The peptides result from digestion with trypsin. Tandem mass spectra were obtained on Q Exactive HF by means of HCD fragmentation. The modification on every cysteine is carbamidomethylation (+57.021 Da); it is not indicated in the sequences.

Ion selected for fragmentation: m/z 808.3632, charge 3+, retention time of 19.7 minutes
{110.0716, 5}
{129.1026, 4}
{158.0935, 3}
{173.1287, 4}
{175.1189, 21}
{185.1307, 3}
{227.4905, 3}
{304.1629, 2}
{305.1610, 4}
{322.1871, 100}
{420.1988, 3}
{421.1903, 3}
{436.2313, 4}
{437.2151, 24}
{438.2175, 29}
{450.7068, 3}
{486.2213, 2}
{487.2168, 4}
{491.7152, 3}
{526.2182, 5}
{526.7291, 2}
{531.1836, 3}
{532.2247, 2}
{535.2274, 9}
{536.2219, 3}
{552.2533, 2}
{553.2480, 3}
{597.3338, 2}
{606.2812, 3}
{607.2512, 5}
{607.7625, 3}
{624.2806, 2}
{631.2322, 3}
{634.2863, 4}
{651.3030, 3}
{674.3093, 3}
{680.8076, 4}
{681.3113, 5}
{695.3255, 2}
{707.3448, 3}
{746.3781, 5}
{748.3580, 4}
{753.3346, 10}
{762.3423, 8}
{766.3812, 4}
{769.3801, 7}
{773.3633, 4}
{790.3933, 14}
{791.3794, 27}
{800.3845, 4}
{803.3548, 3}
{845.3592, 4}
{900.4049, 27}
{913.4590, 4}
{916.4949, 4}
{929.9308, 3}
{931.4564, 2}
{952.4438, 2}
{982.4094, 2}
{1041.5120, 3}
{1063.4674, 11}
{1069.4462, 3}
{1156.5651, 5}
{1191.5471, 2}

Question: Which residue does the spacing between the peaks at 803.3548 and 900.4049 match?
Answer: The gap comes to 97.0501. The residue that fits is proline (P), residue mass 97.0528.

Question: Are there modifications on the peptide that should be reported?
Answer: No, none.

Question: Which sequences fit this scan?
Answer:
1. DDREDITHSYKYPEGSPEER: 99%

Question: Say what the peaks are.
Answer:
- y8, 900.4049
- y1, 175.1189
- y9, 1063.4674
- b12-H2O^2+, 753.3346
- b9^2+, 535.2274
- b12^2+, 762.3423
- b9-H2O^2+, 526.2182
- b11^2+ 13C, 681.3113
- immonium H, 110.0716
- b7, 845.3592
- b11^2+, 680.8076
- y8^2+, 450.7068
- y7, 803.3548
- b8^2+, 491.7152
- y1-NH3, 158.0935
- y6, 674.3093
- b5, 631.2322
- b10-H2O^2+, 607.7625
- b9, 1069.4462
- y10, 1191.5471
- b8, 982.4094
- y2, 304.1629

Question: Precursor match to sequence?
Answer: That is an error of +0.2 ppm, since the calculated m/z is 808.3630.

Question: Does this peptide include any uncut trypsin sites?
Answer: It contains 2, located after R3 and K11.